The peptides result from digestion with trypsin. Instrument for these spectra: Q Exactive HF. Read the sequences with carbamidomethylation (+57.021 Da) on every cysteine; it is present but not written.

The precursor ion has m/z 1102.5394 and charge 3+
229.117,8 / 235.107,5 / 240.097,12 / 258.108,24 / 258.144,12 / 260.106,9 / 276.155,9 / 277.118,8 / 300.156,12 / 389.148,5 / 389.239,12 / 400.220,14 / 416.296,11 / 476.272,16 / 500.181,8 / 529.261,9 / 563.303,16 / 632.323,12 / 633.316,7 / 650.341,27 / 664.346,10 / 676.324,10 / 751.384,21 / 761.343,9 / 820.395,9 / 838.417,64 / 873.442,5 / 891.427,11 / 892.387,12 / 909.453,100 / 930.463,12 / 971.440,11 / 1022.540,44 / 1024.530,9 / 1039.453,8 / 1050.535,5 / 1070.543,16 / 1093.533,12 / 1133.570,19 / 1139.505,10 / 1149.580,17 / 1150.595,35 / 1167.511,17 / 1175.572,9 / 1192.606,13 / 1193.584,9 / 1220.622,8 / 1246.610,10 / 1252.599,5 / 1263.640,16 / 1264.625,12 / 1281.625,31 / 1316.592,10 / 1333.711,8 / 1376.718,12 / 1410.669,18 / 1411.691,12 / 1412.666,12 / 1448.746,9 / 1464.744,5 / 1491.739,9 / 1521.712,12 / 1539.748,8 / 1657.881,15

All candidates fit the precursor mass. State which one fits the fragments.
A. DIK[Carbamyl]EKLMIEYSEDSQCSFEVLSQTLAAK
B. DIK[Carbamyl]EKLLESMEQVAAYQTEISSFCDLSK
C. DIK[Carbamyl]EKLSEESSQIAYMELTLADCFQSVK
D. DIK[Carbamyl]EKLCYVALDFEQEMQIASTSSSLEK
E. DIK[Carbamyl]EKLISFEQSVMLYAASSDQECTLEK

Option D, DIK[Carbamyl]EKLCYVALDFEQEMQIASTSSSLEK. Counting the matched b and y ions gives 3 for A, 3 for B, 4 for C, 22 for D and 5 for E.

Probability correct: 90%
Fragment matches: {"y(2)": 276.155, "y(3)": 389.239, "y(4)": 476.272, "y(5)": 563.303, "y(6)": 650.341, "y(7)": 751.384, "y(8)": 838.417, "y(9)": 909.453, "y(10)": 1022.540, "y(11)": 1150.595, "y(12)": 1281.625, "y(13)": 1410.669, "b(2)": 229.117, "b(3)": 400.220, "b(4)": 529.261, "b(7)": 930.463, "b(8)": 1093.533, "b(9)": 1192.606, "b(10)": 1263.640, "b(10)++": 632.323, "b(11)": 1376.718, "b(12)": 1491.739, "y(2)-H2O": 258.144, "y(6)-NH3": 633.316, "y(8)-H2O": 820.395, "y(11)-NH3": 1133.570, "y(12)-NH3": 1264.625, "y(14)-NH3": 1521.712, "b(9)-NH3": 1175.572, "b(10)-NH3": 1246.610, "int. EQ-H2O": 240.097, "int. EQ": 258.108, "int. MQ": 260.106, "int. FE": 277.118, "int. ALD": 300.156, "int. QEM": 389.148}